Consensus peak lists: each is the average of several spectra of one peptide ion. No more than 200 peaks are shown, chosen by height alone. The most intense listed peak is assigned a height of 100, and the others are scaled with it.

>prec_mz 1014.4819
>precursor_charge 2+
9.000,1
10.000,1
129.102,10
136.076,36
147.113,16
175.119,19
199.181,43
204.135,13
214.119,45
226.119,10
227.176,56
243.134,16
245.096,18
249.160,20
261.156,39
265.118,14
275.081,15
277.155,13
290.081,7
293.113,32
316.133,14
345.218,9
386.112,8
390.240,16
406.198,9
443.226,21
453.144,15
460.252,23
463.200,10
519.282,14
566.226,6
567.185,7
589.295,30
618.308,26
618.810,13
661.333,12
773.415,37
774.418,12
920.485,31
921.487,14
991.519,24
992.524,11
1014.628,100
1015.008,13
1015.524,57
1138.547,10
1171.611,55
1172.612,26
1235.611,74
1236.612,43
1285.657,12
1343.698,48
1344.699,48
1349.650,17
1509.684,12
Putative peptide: LLYEC[+57.0215]NPM[+15.9949]AFLAEQAGGK (prob. 99%)
Modified residues: carbamidomethylation on C5 and oxidation on M8
Elemental formula: C89H138N22O28S2
Calculated monoisotopic mass: 2026.9492 Da
Matched intensity: 70%
Source protein: Fructose-1,6-bisphosphatase class 1 (fbp, P0A993)
Species: Escherichia coli
Assigned peaks:
y1-18: 129.102
imm Y: 136.076
y1: 147.113
a2: 199.181
y2: 204.135
b2: 227.176
int(PM[+15.9949]): 245.096
int(LY-28): 249.160
y3: 261.156
int(YE-28): 265.118
int(C[+57.0215]N): 275.081
int(LY): 277.155
int(EC[+57.0215]): 290.081
int(YE): 293.113
int(PM[+15.9949]A): 316.133
b3: 390.240
int(LYE): 406.198
y5-17: 443.226
int(YEC[+57.0215]): 453.144
y5: 460.252
int(PM[+15.9949]AF): 463.200
b4: 519.282
int(LYEC[+57.0215]): 566.226
int(YEC[+57.0215]N): 567.185
y6: 589.295
y12^2: 618.308
y12^2 13C: 618.810
y8: 773.415
y8 13C: 774.418
y9: 920.485
y9 13C: 921.487
y10: 991.519
y10 13C: 992.524
y11: 1138.547
y12-64: 1171.611
y12-64 13C: 1172.612
y12: 1235.611
y12 13C: 1236.612
y13-64: 1285.657
y13: 1349.650
y14: 1509.684

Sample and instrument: In terms of species, the sample is from Escherichia coli. Precursor fragmentation: HCD.